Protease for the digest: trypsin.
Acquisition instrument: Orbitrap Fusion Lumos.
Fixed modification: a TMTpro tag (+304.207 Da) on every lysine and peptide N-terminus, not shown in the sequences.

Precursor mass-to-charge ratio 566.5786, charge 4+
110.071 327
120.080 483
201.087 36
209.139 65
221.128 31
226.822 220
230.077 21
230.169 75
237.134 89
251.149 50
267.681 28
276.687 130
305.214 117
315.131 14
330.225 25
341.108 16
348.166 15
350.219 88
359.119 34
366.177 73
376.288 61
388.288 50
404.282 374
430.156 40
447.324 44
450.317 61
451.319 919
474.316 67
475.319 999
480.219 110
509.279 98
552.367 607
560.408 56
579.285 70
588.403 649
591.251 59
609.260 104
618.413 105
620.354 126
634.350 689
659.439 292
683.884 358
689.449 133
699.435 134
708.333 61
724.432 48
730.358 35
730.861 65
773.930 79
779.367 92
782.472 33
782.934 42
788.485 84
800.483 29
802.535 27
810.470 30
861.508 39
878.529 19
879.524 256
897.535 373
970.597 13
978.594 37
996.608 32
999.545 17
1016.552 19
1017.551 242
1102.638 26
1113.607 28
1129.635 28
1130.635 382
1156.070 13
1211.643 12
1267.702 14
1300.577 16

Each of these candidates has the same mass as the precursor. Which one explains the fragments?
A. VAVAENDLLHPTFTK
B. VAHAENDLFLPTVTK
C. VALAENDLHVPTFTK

Answer: C (VALAENDLHVPTFTK).

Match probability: 99%
Labelled peaks: b2 (475.319), y1 (451.319), b9++ (634.350), b3 (588.403), y2 (552.367), F immonium (120.080), b8 (1130.635), b1 (404.282), y5 (897.535), b10++ (683.884), H immonium (110.071), b4 (659.439), y5-H2O (879.524), b7 (1017.551), y3 (699.435), y2++ (276.687), cleaved tag (305.214), int(NDLH) (480.219), int(HV) (237.134), y3++ (350.219), b5 (788.485), b12-H2O++ (773.930), int(DLH) (366.177), int(HV-CO) (209.139), a1 (376.288), a3 (560.408), int(LH) (251.149), a2 (447.324), b12++ (782.934), int(AEND) (430.156), y6-H2O (978.594), int(AE) (201.087), int(END) (359.119), y4-H2O (782.472), y6 (996.608), y4 (800.483), y2-H2O++ (267.681), b8-NH3 (1113.607), a8 (1102.638), int(ND) (230.077), b7-H2O (999.545), int(END-H2O) (341.108), b9 (1267.702), int(AEN) (315.131)